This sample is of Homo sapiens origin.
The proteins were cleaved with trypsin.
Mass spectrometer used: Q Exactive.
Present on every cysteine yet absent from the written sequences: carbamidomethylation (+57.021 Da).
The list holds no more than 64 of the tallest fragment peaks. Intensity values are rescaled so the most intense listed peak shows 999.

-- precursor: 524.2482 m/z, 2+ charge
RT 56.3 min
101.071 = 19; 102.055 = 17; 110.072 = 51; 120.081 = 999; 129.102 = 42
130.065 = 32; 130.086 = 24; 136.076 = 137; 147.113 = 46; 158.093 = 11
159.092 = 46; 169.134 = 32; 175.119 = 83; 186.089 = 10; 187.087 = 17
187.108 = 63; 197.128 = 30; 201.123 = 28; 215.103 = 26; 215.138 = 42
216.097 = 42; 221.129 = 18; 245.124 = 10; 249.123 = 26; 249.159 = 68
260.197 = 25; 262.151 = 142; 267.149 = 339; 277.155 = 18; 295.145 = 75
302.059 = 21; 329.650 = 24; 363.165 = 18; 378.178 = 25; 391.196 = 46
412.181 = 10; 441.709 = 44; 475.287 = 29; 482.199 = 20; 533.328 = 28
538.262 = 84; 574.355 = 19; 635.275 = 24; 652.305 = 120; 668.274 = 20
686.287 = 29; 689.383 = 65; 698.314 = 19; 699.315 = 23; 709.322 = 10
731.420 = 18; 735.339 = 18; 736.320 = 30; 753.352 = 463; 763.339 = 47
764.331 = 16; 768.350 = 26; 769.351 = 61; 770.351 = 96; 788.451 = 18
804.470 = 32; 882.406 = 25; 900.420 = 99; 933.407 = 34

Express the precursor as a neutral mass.
(m/z − 1.00728) × 2 = 1046.482 Da.

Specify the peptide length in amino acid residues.
8 amino acid residues.

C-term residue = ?
Arginine, R.

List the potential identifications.
FFTNFESR - firm, 99%

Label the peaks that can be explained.
m/z 175.119: y1
m/z 262.151: y2
m/z 391.196: y3
m/z 538.262: y4
m/z 652.305: y5
m/z 753.352: y6
m/z 900.420: y7
m/z 295.145: b2
m/z 158.093: y1-NH3
m/z 245.124: y2-NH3
m/z 635.275: y5-NH3
m/z 735.339: y6-H2O
m/z 736.320: y6-NH3
m/z 882.406: y7-H2O
m/z 441.709: y7-H2O++
m/z 378.178: b3-H2O
m/z 267.149: a2
m/z 216.097: int(TN)
m/z 221.129: int(FT-CO)
m/z 249.123: int(FT)
m/z 363.165: int(FTN)
m/z 102.055: imm E
m/z 120.081: imm F

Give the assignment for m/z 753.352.
m/z 753.352, ion y6, the last 6 residues (TNFESR), charge 1+.

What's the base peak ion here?
The peak at m/z 120.081 comes from imm F, that is, the immonium ion of phenylalanine.

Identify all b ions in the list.
b2.